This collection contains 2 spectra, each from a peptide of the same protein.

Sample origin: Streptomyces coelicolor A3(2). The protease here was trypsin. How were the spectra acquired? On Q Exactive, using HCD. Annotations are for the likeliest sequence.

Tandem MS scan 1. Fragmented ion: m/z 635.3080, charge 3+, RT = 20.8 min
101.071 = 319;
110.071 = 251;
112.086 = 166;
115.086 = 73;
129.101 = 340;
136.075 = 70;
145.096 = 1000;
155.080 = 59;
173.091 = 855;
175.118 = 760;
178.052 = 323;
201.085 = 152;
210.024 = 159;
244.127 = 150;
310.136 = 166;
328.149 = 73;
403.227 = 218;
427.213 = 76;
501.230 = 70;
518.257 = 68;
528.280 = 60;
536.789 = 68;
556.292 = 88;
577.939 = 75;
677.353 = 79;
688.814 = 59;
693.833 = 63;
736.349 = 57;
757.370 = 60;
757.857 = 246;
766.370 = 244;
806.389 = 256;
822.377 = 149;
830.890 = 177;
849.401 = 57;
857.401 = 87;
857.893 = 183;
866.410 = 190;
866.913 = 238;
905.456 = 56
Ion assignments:
| m/z | ion |
|---|---|
| 175.118 | y1 |
| 403.227 | y3 |
| 518.257 | y4 |
| 536.789 | y8++ |
| 766.370 | y13++ |
| 830.890 | y14++ |
| 866.410 | y15++ |
| 577.939 | y15+++ |
| 173.091 | b2 |
| 244.127 | b3 |
| 501.230 | b6 |
| 693.833 | b13++ |
| 528.280 | y8-NH3++ |
| 757.370 | y13-H2O++ |
| 757.857 | y13-NH3++ |
| 822.377 | y14-NH3++ |
| 857.401 | y15-H2O++ |
| 857.893 | y15-NH3++ |
| 155.080 | b2-H2O |
| 145.096 | a2 |
| 201.085 | int(AE) |
| 112.086 | imm(R-NH3) |
| 866.913 | y15++ iso1 |
Hits:
1. TAAEGASEDELRRDVER (confidence 99%)

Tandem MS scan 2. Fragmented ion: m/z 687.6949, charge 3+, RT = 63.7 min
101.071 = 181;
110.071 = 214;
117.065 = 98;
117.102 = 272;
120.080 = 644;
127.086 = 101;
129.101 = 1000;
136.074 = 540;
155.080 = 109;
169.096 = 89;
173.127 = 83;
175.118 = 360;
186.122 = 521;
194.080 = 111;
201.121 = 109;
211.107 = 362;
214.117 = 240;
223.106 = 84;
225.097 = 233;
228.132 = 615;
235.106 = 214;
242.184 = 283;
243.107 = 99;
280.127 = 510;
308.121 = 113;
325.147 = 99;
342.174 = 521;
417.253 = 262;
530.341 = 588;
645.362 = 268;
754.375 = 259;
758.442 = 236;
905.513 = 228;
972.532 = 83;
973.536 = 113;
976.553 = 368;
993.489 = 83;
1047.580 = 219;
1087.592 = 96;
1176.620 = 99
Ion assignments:
| m/z | ion |
|---|---|
| 175.118 | y1 |
| 417.253 | y4 |
| 530.341 | y5 |
| 645.362 | y6 |
| 758.442 | y7 |
| 905.513 | y8 |
| 976.553 | y9 |
| 1047.580 | y10 |
| 1176.620 | y11 |
| 754.375 | y14++ |
| 228.132 | b2 |
| 342.174 | b3 |
| 211.107 | b2-NH3 |
| 325.147 | b3-NH3 |
| 186.122 | int(GK) |
| 214.117 | int(NV) |
| 243.107 | int(QN) |
| 101.071 | imm(Q) |
| 120.080 | imm(F) |
Hits:
1. VQNVLPSM[Oxidation]EAAFIDIGKGR (confidence 99%)

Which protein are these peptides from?
Ribonuclease E (SCO2599, Q9L1H8).

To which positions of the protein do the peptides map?
VQNVLPSMEAAFIDIGKGR (608-626), TAAEGASEDELRRDVER (727-743).

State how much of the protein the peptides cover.
Coverage = 36/1340 residues = 3%.